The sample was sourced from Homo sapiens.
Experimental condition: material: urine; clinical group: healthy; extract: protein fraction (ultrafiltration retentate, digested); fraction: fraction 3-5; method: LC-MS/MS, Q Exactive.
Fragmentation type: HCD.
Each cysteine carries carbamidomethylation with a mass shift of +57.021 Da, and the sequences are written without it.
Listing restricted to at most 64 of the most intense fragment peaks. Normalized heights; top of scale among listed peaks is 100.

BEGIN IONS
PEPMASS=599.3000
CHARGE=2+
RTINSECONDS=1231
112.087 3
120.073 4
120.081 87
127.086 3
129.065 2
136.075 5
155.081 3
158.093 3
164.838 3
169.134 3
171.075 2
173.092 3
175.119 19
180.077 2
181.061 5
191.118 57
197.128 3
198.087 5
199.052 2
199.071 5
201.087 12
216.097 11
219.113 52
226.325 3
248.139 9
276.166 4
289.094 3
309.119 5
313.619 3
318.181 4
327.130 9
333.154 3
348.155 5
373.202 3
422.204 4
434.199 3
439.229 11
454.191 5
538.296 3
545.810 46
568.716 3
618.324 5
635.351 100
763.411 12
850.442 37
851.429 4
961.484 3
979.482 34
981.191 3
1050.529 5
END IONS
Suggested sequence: FAESQPVYTR, probability 0.99
Mods: none | Calculated mass: 1196.5826 Da | Intensity explained: 78% | From protein: Alpha-N-acetylglucosaminidase (NAGLU, P54802) | Location: 384-393 | Taxon: Homo sapiens
Assigned peaks: 175.119 -> y1, 276.166 -> y2, 439.229 -> y3, 538.296 -> y4, 635.351 -> y5, 318.181 -> y5++, 763.411 -> y6, 850.442 -> y7, 979.482 -> y8, 1050.529 -> y9, 219.113 -> b2, 348.155 -> b3, 158.093 -> y1-NH3, 422.204 -> y3-NH3, 618.324 -> y5-NH3, 373.202 -> y6-H2O++, 191.118 -> a2, 169.134 -> internal PV-CO, 173.092 -> internal AE-CO, 197.128 -> internal PV, 198.087 -> internal SQ-H2O, 201.087 -> internal AE, 216.097 -> internal SQ, 112.087 -> imm R-NH3, 120.081 -> imm F, 136.075 -> imm Y